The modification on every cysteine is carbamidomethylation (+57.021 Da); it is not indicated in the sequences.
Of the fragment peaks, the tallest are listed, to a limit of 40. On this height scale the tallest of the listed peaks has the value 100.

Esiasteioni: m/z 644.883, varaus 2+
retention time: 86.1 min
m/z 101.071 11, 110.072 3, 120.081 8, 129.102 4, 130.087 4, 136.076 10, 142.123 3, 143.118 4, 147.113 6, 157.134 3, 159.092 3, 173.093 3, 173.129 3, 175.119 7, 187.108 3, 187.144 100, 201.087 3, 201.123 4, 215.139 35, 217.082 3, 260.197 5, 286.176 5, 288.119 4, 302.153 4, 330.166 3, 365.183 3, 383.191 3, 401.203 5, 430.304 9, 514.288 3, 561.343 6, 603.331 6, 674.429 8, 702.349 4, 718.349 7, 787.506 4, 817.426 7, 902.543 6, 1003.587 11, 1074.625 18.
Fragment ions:
- a2, 187.144
- b2, 215.139
- y10, 1074.625
- y9, 1003.587
- y4, 430.304
- y6, 674.429
- y1, 147.113
- y5, 561.343
- y8, 902.543
- b3, 286.176
- y2, 260.197
- y1-H2O, 129.102
- internal-ATD, 288.119
- y1-NH3, 130.087
- y7, 787.506
- internal-LMG, 302.153
- internal-TDI, 330.166
- internal-TD, 217.082
- internal-AT, 173.093
Best hit: TLATDILMGLIK (confident)
PTMs: none
Theoretical neutral mass: 1287.7472 Da
Bond coverage: 9 of 11
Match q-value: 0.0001
Probably mixed in: EAISIGYLGNVVDLWER (3+), giving y1 175.119, b2 201.087, b4 401.203, b5 514.288, y5 718.349, y6 817.426

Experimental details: enzyme=trypsin. Fragmented by HCD.